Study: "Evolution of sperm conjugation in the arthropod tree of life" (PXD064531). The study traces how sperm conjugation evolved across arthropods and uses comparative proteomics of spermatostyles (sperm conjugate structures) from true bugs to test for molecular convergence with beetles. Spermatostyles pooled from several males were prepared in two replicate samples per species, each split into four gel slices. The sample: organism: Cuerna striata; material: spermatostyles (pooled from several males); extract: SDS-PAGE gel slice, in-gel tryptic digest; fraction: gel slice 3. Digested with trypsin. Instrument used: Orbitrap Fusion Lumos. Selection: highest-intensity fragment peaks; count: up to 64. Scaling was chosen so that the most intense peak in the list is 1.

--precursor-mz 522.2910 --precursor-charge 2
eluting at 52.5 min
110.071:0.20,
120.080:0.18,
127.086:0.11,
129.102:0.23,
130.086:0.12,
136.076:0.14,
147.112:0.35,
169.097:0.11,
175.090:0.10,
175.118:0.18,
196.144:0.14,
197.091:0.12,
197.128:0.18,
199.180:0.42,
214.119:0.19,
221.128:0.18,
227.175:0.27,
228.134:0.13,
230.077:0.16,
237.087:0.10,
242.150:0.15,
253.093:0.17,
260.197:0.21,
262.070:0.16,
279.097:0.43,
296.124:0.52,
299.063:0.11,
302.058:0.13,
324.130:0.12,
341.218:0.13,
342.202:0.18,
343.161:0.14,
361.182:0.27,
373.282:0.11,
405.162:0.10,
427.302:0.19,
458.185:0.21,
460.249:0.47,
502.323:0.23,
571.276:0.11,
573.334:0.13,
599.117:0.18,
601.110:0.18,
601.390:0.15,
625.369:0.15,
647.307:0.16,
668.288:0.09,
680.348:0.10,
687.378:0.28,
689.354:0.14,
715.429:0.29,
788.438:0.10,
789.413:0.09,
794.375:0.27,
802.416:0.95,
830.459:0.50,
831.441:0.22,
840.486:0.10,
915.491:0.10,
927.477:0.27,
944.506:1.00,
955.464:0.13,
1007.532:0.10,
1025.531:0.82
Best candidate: VNDNVEIIK
Probability: 99%
Modifications: none | Formula: C45H78N12O16 | Theoretical neutral mass: 1042.5659 Da | Backbone bonds with an ion: 8 of 8 | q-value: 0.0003 | Protein match: Uncharacterized protein (g.37650, A0A1B6GP07) | Residues whose order the peaks leave open: none
Labelled peaks:
129.10  y1-H2O
130.09  y1-NH3
147.11  y1
197.09  b2-NH3
214.12  b2
260.20  y2
342.20  internal VEI
343.16  internal NVE
373.28  y3
458.19  internal DNVE
502.32  y4
601.39  y5
715.43  y6
830.46  y7
927.48  y8-NH3
944.51  y8